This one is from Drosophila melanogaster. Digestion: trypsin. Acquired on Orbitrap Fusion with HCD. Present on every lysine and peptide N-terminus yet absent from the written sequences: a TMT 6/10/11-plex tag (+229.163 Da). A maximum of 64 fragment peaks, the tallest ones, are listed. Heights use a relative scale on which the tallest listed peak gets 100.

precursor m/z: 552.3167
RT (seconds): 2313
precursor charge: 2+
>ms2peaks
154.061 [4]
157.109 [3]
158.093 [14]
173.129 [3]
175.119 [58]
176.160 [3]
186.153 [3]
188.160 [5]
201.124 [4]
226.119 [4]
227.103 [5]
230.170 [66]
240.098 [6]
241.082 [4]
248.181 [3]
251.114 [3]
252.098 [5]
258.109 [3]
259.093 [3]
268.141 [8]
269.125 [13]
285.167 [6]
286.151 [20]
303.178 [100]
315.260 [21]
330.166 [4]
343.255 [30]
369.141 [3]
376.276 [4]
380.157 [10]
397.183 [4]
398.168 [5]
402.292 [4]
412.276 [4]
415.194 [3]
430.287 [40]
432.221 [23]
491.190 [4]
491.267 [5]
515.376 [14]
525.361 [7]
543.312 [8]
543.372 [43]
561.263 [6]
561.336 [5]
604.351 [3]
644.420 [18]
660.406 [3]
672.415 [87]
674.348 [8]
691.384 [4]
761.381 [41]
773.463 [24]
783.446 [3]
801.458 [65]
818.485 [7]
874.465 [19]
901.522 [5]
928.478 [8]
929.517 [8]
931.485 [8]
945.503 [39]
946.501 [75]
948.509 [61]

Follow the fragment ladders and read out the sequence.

At charge 2+, a precursor m/z of 552.3167 gives a neutral mass of 1102.619 Da.

y ladder, read from the C-terminal end, beginning with water plus a proton (19.018):
y1 175.119: +156.101 = R
y2 303.178: +128.059 = Q
y3 432.221: +129.043 = E
y4 561.263: +129.042 = E
y5 674.348: +113.085 = L/I
y6 761.381: +87.033 = S
From the last y ion to the whole peptide (MH+): 342.25 = L/I with the terminal +229.16

The b ions, taken from the N-terminus, build up from a proton (1.007):
b1 343.255: +342.248 = L/I with the terminal +229.16
b2 430.287: +87.032 = S
b3 543.372: +113.085 = L/I
b4 672.415: +129.043 = E
b5 801.458: +129.043 = E
b6 929.517: +128.059 = Q
MH+ minus water minus the last b ion: 156.10 = R

The peptide matched here is LSLEEQR; its mass is calculated as 1102.619 Da. The steps do not tell L from I, so the letters chosen there are not shown by the ladders.

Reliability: almost certain
Peak assignments: 157.109 y_1-H2O; 158.093 y_1-NH3; 173.129 int. SL-CO; 175.119 y_1; 201.124 int. SL; 230.170 tag ion; 240.098 int. EQ-H2O; 241.082 int. EE-H2O; 258.109 int. EQ; 259.093 int. EE; 285.167 y_2-H2O; 286.151 y_2-NH3; 303.178 y_2; 315.260 a_1; 330.166 int. SLE; 343.255 b_1; 402.292 a_2; 412.276 b_2-H2O; 415.194 y_3-NH3; 430.287 b_2; 432.221 y_3; 515.376 a_3; 525.361 b_3-H2O; 543.312 precursor-H2O²⁺; 543.372 b_3; 561.263 y_4; 644.420 a_4; 672.415 b_4; 674.348 y_5; 761.381 y_6; 773.463 a_5; 783.446 b_5-H2O; 801.458 b_5; 901.522 a_6; 929.517 b_6